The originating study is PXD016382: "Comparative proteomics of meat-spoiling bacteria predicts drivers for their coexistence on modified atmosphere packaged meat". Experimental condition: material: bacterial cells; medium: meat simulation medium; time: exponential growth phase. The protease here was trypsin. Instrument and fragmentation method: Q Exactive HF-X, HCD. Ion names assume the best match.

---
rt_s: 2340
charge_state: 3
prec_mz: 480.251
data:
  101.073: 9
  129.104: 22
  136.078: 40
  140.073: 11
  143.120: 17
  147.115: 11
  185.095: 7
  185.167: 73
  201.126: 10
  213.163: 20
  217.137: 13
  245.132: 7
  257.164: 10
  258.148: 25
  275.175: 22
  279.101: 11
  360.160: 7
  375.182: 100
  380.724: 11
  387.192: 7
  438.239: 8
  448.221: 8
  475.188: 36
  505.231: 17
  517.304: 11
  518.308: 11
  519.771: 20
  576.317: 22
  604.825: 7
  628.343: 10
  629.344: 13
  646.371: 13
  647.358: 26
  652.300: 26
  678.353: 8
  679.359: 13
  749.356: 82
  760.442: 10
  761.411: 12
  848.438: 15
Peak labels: {"y(1) +K": 147.115, "y(5)": 576.317, "y(6) +A": 647.358, "y(7) +L": 760.442, "y(7)++": 380.724, "y(8)++ +D": 438.239, "y(9)++ +Y": 519.771, "y(11)++ +GL": 604.825, "y(1)-H2O": 129.104, "y(6)-H2O": 629.344, "int. DLAS": 387.192, "immonium Y": 136.078}
Peptide: ETGLYDLASEGRK, 0.99
Mods: none
Elemental formula: C61H99N17O23
Calculated mass: 1437.7100 Da
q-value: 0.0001
Protein: Enolase (eno, A0A2R7ZY60)
Position in protein: 252-264
Organism: Carnobacterium divergens
Neutral mass: 1437.731 Da